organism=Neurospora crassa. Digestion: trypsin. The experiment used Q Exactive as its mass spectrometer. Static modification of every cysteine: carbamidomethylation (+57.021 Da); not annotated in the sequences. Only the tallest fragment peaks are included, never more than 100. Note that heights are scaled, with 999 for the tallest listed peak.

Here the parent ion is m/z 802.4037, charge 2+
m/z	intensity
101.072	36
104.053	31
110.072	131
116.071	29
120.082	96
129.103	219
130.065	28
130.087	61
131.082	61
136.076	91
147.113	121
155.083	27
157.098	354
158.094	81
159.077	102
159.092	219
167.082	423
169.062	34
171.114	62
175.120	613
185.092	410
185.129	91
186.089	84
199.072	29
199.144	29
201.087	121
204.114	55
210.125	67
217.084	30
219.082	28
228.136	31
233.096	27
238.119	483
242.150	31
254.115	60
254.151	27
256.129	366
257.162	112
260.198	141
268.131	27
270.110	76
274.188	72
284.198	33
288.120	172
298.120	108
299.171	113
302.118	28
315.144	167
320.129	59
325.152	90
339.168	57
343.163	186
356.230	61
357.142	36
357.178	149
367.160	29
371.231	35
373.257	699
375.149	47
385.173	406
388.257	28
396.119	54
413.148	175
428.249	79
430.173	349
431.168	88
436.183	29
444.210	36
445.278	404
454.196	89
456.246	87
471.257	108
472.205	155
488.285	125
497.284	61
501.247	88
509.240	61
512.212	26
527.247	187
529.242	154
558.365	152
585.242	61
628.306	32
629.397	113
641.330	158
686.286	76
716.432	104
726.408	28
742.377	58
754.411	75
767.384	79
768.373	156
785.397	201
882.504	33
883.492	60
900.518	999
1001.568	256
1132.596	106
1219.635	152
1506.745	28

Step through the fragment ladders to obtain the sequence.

The precursor ion at m/z 802.4037 carries charge 2+, so its neutral mass is 1602.793 Da.

Starting from water plus a proton (19.018), the y series reads from the C-terminus:
y1 147.113: +128.095 = K
y2 260.198: +113.085 = L/I
y3 388.257: +128.059 = Q
y4 445.278: +57.021 = G
y5 558.365: +113.087 = L/I
y6 629.397: +71.032 = A
y7 716.432: +87.035 = S
y9 900.518: +184.086 = a gap (could be P + S, in either order)
y10 1001.568: +101.050 = T
y11 1132.596: +131.028 = M
y12 1219.635: +87.039 = S
y? 1506.745: +287.110 = a gap (could be T + W, in either order)
Delta (MH+ - last y): 97.06 = P

The b series is read from the N-terminus and starts from a proton (1.007):
b2 185.092: +184.085 = a gap (could be P + S, in either order)
b3 256.129: +71.037 = A
b4 385.173: +129.044 = E
b5 472.205: +87.032 = S

b 185.092 plus y 1506.745 differs from the neutral mass plus two protons by 87.03 = S

Combined: PSAESMT[gap 184.086]SALGQLK. These steps give only the mass of each gap. L = Leu or Ile.

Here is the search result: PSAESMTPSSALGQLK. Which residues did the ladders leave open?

Gap 184.086 -> PS (184.085)
The peptide's calculated mass is 1602.792 Da.

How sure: 99%
Interpreted peaks:
mz,ion
101.07,imm Q
104.05,imm M
129.10,y1-H2O+
130.09,y1-NH3+
131.08,SA-CO internal
147.11,y1+
157.10,a2+
158.09,GQ-CO internal
159.08,SA internal
167.08,b2-H2O+
171.11,LG internal
185.09,b2+
185.13,AL internal
186.09,GQ internal
199.07,ES-H2O internal
201.09,AE internal
217.08,ES internal
219.08,SM internal
228.14,a3+
233.10,MT internal
238.12,b3-H2O+
242.15,QL internal
256.13,b3+
260.20,y2+
270.11,SAE-H2O internal
288.12,SAE internal
299.17,LGQ internal
302.12,SMT-H2O internal
320.13,SMT internal
343.16,PSSA internal
357.18,a4+
367.16,b4-H2O+
371.23,y3-NH3+
375.15,SAES internal
385.17,b4+
388.26,y3+
428.25,y4-NH3+
444.21,a5+
445.28,y4+
454.20,b5-H2O+
456.25,PSSAL internal
472.21,b5+
558.37,y5+
585.24,b6-H2O+
629.40,y6+
686.29,b7-H2O+
716.43,y7+
882.50,y9-H2O+
883.49,y9-NH3+
900.52,y9+
1001.57,y10+
1132.60,y11+
1219.64,y12+
1506.75,y15+